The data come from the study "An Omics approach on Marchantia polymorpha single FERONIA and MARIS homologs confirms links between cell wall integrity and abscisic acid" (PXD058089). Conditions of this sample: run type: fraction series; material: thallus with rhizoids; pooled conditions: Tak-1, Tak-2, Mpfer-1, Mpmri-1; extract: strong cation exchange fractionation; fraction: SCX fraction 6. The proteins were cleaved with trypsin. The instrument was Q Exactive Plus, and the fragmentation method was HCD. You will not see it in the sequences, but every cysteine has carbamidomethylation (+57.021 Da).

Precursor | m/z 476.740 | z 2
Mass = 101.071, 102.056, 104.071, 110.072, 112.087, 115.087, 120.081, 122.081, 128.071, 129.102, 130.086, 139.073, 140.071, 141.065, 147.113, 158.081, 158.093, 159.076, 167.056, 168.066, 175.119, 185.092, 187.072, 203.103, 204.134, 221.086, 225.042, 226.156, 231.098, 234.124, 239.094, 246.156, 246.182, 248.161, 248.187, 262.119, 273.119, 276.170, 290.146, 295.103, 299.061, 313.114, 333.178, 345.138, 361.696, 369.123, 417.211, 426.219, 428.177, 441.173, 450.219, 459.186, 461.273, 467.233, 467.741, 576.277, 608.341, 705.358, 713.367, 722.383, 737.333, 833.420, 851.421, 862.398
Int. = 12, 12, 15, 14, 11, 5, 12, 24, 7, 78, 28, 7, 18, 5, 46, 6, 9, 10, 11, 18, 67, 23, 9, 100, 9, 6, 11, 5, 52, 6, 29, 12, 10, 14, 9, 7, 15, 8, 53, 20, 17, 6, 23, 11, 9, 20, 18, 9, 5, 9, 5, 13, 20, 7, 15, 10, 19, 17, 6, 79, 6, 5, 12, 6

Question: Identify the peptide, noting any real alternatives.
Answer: TENFKGEK - confident, 99%

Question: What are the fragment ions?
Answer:
ion	m/z
E immonium	102.056
F immonium	120.081
y1-H2O+	129.102
y1-NH3+	130.086
y1+	147.113
int(GE-CO)	159.076
int(GE)	187.072
a2+	203.103
b2+	231.098
int(NF-CO)	234.124
int(NF)	262.119
int(FK)	276.170
y3+	333.178
b3+	345.138
y6++	361.696
y7-H2O++	417.211
y7++	426.219
y4+	461.273
precursor-H2O++	467.741
y5+	608.341
y6-NH3+	705.358
y6+	722.383
y7-H2O+	833.420
y7+	851.421

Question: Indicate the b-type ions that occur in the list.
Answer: b2 and b3.

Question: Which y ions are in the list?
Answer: y1, y3, y4, y5, y6 and y7.

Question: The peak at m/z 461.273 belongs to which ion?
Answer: For m/z 461.273, the assignment is y4+: the last 4 residues (KGEK), charge 1+.

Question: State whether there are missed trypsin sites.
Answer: No cut occurred after K5, so the count is 1.